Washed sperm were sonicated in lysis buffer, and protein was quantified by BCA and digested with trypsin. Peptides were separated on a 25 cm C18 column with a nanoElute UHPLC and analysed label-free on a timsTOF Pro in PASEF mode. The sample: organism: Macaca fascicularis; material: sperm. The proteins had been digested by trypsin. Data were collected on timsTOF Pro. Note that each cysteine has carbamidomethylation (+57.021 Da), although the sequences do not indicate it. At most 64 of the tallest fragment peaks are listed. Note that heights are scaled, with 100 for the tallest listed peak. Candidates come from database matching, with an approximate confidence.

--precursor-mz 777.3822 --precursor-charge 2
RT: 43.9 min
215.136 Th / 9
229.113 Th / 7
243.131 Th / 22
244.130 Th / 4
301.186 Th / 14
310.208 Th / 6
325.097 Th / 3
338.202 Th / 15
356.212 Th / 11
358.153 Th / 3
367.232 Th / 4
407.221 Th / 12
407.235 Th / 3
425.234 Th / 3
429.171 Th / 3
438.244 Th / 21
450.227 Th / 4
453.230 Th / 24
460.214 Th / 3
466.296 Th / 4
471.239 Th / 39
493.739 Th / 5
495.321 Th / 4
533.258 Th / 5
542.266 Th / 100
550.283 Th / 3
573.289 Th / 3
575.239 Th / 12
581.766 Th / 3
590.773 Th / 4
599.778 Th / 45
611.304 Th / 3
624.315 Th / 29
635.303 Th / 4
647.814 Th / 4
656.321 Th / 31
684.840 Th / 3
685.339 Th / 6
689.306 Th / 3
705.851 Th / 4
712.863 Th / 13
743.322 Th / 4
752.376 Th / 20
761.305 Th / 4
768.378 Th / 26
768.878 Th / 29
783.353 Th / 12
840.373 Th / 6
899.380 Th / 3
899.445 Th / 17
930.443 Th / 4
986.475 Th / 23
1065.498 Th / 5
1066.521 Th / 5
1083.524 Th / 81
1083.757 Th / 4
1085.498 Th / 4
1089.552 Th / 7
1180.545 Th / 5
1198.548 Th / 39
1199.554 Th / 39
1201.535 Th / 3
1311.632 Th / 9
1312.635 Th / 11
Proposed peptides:
1. ELIDPSFQWHGPK (prob. 0.99)
Monoisotopic mass: 1552.7674 Da; Intensity explained: 84%; Observed mass: 1552.750 Da; Specificity: one end was not made by the enzyme
Matched peaks: a2 (215.136); int(ID) (229.113); b2 (243.131); y3 (301.186); b3-H2O (338.202); b3 (356.212); y4 (438.244); y7++ (450.227); b4-H2O (453.230); int(PSFQ) (460.214); b4 (471.239); y8++ (493.739); y9-H2O++ (533.258); y9++ (542.266); b5-H2O (550.283); y10-H2O++ (590.773); y10++ (599.778); y5 (624.315); y11-NH3++ (647.814); y11++ (656.321); y12++ (712.863); y6 (752.376); parent-H2O++ (768.378); parent-NH3++ (768.878); int(PSFQWH) (783.353); y7 (899.445); b8 (930.443); y8 (986.475); y9 (1083.524); y10-H2O (1180.545); y10 (1198.548); y10 isotope (1199.554); y11 (1311.632); y11 isotope (1312.635)